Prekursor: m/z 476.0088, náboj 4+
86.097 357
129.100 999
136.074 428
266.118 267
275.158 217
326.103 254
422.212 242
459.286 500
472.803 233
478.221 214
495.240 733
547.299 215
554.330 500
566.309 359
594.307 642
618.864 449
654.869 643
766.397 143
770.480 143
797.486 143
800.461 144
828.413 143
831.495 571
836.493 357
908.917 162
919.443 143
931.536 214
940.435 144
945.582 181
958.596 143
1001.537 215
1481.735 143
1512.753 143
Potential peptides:
1) ATHQGVAEYLKENSIKL (90%)
PTMs: none; Theoretical neutral mass: 1900.0054 Da; Protein: Alkyl hydroperoxide reductase C (ahpC, P21762); Location: 182-198; Precursor neutral mass: 1900.006 Da
Assignments: y7 831.50; y8++ +L 472.80; y9++ +Y 554.33; y10++ +E 618.86; b5 495.24; b6 +V 594.31; b5-NH3 478.22; b9-NH3 940.44; a6 566.31; immonium L/I 86.10; immonium Y 136.07

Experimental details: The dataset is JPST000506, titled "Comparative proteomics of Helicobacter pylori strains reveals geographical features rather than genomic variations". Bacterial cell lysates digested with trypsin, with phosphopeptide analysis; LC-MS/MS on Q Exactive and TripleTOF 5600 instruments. enzyme=trypsin.